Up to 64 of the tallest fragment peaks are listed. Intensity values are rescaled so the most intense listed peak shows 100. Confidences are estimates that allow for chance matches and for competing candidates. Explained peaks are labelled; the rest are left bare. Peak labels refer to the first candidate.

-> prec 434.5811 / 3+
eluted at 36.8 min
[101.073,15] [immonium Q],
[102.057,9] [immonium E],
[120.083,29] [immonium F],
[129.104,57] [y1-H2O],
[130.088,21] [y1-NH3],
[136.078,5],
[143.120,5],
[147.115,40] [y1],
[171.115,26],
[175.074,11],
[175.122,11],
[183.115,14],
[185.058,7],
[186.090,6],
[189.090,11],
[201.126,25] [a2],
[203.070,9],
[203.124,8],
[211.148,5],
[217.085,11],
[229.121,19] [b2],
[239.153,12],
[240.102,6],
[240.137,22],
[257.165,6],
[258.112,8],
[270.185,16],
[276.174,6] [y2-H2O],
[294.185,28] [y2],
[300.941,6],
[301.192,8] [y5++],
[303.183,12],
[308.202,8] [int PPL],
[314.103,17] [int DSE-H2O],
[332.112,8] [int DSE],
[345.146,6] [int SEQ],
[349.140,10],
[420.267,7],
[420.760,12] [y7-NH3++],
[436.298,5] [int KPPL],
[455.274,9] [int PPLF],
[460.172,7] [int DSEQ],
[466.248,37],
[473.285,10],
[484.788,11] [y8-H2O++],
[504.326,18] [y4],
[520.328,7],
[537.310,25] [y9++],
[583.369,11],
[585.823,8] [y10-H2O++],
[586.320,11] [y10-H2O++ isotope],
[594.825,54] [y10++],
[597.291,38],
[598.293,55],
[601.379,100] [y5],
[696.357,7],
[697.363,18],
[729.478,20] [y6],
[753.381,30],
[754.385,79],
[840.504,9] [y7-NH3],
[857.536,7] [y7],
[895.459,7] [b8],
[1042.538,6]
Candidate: IDSEQKPPLFK
Match confidence: 0.99
Modified residues: none; Backbone bonds with an ion: 9 of 10; Source protein: ABC transporter ATP-binding protein (oppD, A0A1D2K3E4); Species: Brochothrix thermosphacta; Observed mass: 1300.721 Da; Order taken from the database: S3-E4
Likely co-fragmented peptide: IGVMYAGR, 2+, precursor 433.74. Ions: b2 171.115, y1 175.122, b3 270.185, y3 303.183, y4 466.248, y5 597.291, y6 696.357, y7 753.381

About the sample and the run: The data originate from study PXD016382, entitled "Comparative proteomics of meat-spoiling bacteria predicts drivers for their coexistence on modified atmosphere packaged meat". The sample: material: bacterial cells; medium: meat simulation medium; time: exponential growth phase. Digested with trypsin. Tandem mass spectra were obtained on Q Exactive HF-X by means of HCD fragmentation.